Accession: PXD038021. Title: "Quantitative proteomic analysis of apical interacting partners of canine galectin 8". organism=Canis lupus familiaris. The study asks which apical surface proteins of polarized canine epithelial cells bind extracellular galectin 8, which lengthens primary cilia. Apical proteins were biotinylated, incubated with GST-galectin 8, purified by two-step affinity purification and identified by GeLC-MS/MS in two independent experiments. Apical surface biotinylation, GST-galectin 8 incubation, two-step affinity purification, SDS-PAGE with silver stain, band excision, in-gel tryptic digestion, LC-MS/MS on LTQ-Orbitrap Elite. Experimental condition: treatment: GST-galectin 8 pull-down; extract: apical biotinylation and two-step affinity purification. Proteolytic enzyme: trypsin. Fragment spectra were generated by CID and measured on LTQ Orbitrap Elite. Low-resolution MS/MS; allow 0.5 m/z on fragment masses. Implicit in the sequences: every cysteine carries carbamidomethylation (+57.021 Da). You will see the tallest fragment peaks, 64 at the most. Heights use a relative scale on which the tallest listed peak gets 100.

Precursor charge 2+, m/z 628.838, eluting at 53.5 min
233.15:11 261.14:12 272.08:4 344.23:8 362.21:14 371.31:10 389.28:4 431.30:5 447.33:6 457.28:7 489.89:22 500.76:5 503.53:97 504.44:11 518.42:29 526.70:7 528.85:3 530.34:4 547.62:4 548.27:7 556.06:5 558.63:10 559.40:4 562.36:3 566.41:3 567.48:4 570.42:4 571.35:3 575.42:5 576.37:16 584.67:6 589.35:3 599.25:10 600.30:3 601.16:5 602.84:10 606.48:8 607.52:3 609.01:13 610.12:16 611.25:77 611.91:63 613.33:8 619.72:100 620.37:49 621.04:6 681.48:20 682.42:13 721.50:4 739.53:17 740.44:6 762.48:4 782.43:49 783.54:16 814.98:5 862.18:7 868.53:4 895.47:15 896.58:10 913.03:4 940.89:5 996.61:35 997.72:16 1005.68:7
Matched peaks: y3 +PVR (371.31) | y4 +F (518.42) | y5 +Y (681.48) | y6 +T (782.43) | y7 +I (895.47) | y8 +T (996.61) | b2 +PY (261.14) | b3 +T (362.21) | b5 +IT (576.37) | b6 +Y (739.53) | y8-H2O²⁺ (489.89) | b3-H2O (344.23) | b4-H2O (457.28) | b6-H2O (721.50) | b7-H2O (868.53) | a2 (233.15) | a4 (447.33) | precursor-H2O²⁺ (619.72) | b6 13C (740.44) | y6 13C (783.54) | y7 13C (896.58) | y8 13C (997.72)
Candidate: PYTITYFPVR [99%]
Chemical formula: C62H89N13O15; Monoisotopic mass: 1255.6601 Da; Share of listed intensity explained: 45%; Observed mass: 1255.661 Da; Termini: one end was not made by the enzyme; Order taken from the database: P1-Y2, P8-R10